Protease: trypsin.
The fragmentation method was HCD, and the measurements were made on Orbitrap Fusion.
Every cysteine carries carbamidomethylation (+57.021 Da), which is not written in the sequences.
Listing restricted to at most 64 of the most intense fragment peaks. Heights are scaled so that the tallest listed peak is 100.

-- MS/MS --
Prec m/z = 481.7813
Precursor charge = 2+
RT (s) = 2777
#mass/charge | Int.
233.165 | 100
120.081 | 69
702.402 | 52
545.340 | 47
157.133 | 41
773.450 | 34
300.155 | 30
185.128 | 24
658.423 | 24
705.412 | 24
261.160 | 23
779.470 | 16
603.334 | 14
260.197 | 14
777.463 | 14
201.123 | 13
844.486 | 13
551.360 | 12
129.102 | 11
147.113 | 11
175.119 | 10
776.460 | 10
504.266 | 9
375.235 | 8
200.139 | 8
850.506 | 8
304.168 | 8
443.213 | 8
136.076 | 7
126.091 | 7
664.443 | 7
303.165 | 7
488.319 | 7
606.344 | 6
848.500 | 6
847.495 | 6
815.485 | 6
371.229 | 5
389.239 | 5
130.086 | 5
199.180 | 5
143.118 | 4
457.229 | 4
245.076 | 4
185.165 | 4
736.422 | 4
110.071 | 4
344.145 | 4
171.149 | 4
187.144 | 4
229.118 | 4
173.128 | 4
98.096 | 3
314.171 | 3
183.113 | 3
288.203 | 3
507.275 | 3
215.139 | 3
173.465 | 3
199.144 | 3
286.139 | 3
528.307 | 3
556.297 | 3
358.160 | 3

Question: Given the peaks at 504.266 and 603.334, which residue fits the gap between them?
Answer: It works out to 99.068, which fits valine (V) (residue mass 99.068).

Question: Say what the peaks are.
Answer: 147.113 [y1 +K] | 260.197 [y2 +L] | 389.239 [y3 +E] | 504.266 [y4 +D] | 603.334 [y5 +V] | 702.402 [y6 +V] | 815.485 [y7 +I] | 261.160 [b2 +FI] | 129.102 [y1-H2O] | 130.086 [y1-NH3] | 371.229 [y3-H2O] | 233.165 [a2] | 314.171 [int(VVD)] | 344.145 [int(VDE)] | 358.160 [int(DEL)] | 443.213 [int(VVDE)] | 457.229 [int(VDEL)] | 120.081 [F immonium]

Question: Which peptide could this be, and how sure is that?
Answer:
* FIVVDELK, probability 99%

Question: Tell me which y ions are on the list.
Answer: y1, y2, y3, y4, y5, y6 and y7.

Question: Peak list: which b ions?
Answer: b2.

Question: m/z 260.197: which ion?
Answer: The peak at m/z 260.197 is y2: the last 2 residues (LK), charge 1+.

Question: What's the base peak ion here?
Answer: Assignment for m/z 233.165: a2, i.e. the first 2 residues (FI), charge 1+, minus CO.